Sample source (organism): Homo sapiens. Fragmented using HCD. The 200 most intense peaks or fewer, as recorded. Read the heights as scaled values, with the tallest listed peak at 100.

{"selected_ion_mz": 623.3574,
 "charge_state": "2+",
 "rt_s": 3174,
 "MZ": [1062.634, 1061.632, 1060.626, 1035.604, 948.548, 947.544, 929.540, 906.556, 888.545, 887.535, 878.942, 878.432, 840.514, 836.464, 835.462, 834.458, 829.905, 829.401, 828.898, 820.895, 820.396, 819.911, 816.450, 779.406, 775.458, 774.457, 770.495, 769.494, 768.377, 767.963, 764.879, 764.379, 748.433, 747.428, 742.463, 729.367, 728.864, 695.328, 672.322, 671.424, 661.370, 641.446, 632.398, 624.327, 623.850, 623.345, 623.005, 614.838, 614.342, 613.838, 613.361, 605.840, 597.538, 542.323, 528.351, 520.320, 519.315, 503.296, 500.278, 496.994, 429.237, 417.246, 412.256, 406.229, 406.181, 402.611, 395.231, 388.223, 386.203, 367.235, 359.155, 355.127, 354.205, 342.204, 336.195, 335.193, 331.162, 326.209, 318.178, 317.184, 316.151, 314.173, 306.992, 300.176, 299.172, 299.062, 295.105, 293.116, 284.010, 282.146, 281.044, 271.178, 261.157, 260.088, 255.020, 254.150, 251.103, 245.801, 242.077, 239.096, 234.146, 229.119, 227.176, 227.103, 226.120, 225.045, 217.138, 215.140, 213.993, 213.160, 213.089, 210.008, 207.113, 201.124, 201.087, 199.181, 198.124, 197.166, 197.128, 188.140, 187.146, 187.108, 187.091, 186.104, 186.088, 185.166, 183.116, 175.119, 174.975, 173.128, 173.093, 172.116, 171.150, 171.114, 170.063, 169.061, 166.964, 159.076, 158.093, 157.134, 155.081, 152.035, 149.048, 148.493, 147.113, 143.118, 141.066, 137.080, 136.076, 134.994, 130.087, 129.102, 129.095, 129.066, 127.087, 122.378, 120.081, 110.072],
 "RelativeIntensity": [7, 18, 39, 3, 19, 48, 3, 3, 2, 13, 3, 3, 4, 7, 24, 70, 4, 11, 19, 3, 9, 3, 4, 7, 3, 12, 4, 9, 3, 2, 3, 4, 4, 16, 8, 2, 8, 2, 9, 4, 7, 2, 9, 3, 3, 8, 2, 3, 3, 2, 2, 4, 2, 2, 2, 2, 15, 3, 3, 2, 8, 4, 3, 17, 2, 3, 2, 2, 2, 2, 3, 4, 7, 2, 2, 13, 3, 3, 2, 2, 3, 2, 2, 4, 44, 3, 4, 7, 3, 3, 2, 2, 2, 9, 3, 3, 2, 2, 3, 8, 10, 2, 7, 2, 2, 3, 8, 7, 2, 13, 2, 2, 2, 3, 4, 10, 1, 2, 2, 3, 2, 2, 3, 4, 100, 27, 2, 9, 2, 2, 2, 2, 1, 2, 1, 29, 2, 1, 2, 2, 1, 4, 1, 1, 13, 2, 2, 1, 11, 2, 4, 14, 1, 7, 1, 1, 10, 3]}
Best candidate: GQLLSDILATSK
Posterior probability: 0.99
Modified residues: none
Molecular formula: C54H96N14O19
Calculated mass: 1244.6976 Da
Cleavages seen: 10 of 11
From protein: Importin-9 (IPO9, Q96P70)
Residues: 967-978
Protein's organism: Homo sapiens
Order not shown by the fragments: G1-Q2
Labelled peaks: 129.102 is y1-18; 130.087 is y1-17; 147.113 is y1; 155.081 is internal AT-18; 158.093 is a2; 169.061 is b2-17; 170.063 is b2-17 isotope; 173.093 is internal AT; 173.128 is internal LS-28; 186.088 is b2; 187.091 is b2 isotope; 199.181 is internal LL-28; 201.124 is internal LS; 227.176 is internal LL; 229.119 is internal DI; 234.146 is y2; 271.178 is a3; 282.146 is b3-17; 299.172 is b3; 300.176 is b3 isotope; 316.151 is internal LSD; 317.184 is y3-18; 335.193 is y3; 336.195 is y3 isotope; 342.204 is internal DIL; 388.223 is y4-18; 395.231 is b4-17; 406.229 is y4; 412.256 is b4; 429.237 is internal LLSD; 519.315 is y5; 520.320 is y5 isotope; 632.398 is y6; 747.428 is y7; 748.433 is y7 isotope; 816.450 is y8-18; 834.458 is y8; 835.462 is y8 isotope; 836.464 is y8 2nd isotope; 929.540 is y9-18; 947.544 is y9; 948.548 is y9 isotope; 1060.626 is y10; 1061.632 is y10 isotope; 1062.634 is y10 2nd isotope